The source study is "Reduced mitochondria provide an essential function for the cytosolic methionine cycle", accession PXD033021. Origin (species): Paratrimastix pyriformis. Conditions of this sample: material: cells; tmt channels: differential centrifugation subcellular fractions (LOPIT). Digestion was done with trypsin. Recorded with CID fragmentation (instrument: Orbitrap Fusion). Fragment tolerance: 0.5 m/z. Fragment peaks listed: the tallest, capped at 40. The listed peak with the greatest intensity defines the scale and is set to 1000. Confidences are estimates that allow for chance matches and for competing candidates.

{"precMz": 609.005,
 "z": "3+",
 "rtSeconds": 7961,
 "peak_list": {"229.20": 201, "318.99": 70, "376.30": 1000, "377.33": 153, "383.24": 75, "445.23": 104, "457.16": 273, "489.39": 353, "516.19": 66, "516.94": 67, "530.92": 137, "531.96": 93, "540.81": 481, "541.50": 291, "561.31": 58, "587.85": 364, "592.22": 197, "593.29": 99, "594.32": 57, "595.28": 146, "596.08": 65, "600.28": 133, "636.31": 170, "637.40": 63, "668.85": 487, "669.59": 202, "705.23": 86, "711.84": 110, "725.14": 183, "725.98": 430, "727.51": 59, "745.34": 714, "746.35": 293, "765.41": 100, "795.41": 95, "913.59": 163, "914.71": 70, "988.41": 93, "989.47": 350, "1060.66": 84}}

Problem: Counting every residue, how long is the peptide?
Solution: Length: 11 residues.

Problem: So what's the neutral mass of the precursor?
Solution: 1823.993 Da. Working: subtract the proton mass 1.00728 from the m/z, then multiply by 3.

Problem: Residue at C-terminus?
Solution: K = lysine.

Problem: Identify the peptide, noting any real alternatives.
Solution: [TMT6plex]-EWSIPAFEM[Oxidation]IK[TMT6plex]
Est. probability: 0.99

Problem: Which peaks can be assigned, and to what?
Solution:
  318.99 y3^2
  376.30 y1
  377.33 y1 M+1
  383.24 y4^2
  457.16 b6^2 or y5^2
  489.39 y2
  530.92 b7^2
  540.81 y7^2
  595.28 b8^2
  636.31 y3
  637.40 y3 M+1
  668.85 b9^2
  725.14 y10-H2O^2 or b10^2
  727.51 b4-H2O
  745.34 b4
  746.35 b4 M+1
  765.41 y4
  913.59 b6
  914.71 b6 M+1
  1060.66 b7

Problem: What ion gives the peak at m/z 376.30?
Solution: m/z 376.30 is y1: the last residue (K), charge 1+.

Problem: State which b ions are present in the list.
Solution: b4, b6, b7, b8 and b9.